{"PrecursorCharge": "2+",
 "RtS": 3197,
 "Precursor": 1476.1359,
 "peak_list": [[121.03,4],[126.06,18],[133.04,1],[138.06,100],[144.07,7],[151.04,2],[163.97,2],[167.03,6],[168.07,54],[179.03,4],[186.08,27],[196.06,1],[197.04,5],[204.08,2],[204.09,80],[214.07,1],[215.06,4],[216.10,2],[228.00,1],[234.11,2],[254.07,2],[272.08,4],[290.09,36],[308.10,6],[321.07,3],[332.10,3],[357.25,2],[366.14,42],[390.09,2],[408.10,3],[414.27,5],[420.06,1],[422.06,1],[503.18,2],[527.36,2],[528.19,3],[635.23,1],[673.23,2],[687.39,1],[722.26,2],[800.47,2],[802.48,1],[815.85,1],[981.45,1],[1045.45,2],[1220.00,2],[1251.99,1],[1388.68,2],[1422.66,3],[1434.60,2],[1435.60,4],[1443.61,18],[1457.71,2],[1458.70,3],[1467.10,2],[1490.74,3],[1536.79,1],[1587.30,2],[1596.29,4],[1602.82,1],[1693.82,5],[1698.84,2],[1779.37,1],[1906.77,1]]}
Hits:
1. NSTLC[Carbamidomethyl]DLC[Carbamidomethyl]IGPLK plus an N-glycan near 1461 Da; its composition is open (confidence 0.90)
Observed mass: 2950.257 Da
Peaks accounted for: 133.04 = immonium C(cam), 138.06 = ox HexNAc fragment, 144.07 = ox HexNAc fragment, 168.07 = ox HexNAc-2H2O, 186.08 = ox HexNAc-H2O, 204.09 = ox HexNAc, 357.25 = y3, 366.14 = ox HexHexNAc, 414.27 = y4, 527.36 = y5, 528.19 = ox Hex2HexNAc, 687.39 = y6, 800.47 = y7, 1490.74 = Y0, 1693.82 = Y1

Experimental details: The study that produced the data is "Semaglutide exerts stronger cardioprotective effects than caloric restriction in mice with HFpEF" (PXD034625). The material is from Mus musculus. Experimental condition: material: blood plasma. For digestion, trypsin was used. The method of fragmentation was HCD.